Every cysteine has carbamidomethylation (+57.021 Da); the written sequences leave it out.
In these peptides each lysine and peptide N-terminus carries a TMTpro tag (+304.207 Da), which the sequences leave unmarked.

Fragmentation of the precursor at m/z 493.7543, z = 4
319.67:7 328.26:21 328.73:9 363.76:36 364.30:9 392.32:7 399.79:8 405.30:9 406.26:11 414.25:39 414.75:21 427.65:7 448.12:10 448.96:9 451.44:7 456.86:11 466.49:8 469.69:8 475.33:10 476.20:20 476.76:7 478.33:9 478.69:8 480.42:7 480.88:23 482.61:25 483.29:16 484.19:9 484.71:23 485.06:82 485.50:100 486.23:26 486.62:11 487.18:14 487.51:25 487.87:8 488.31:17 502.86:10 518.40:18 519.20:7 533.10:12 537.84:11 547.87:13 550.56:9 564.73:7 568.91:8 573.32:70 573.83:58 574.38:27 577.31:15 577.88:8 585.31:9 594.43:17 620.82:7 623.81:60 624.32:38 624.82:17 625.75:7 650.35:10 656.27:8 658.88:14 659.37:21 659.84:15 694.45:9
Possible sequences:
1) VNHATPSAAYAHSADR | 0.99
Mods: only the fixed ones; Formula: C78[13C]7H131N25[15N]2O27; Calculated monoisotopic mass: 1970.9883 Da; Precursor error: -0.1 ppm; Intensity explained: 25%; Cleavages seen: 7 of 15; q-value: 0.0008; Taxon: Macaca mulatta; Residues the ladder does not order: V1-N2, H3-A4, P6-A9, S13-R16
Assignments:
* 573.32 = y11^2
* 623.81 = y12^2
* 414.25 = b5^2
* 363.76 = b4^2
* 518.40 = b2
* 577.31 = b9^2
* 658.88 = b10^2
* 448.12 = y4
* 585.31 = y5
* 694.45 = b11^2
* 656.27 = y6
* 519.20 = b2+i

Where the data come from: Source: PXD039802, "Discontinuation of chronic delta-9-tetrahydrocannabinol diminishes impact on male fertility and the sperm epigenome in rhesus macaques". The sample was taken from Macaca mulatta. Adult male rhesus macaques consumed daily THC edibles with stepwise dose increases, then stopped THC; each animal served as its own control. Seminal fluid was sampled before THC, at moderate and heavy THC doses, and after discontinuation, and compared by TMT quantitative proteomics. Recorded for this sample: run type: fraction series; material: seminal fluid; mixed conditions: pre-THC, moderate THC, heavy THC and post-discontinuation samples plus pooled reference. Proteins were proteolysed with trypsin. Which instrument? Orbitrap Fusion. Low-resolution MS/MS; allow 0.5 m/z on fragment masses.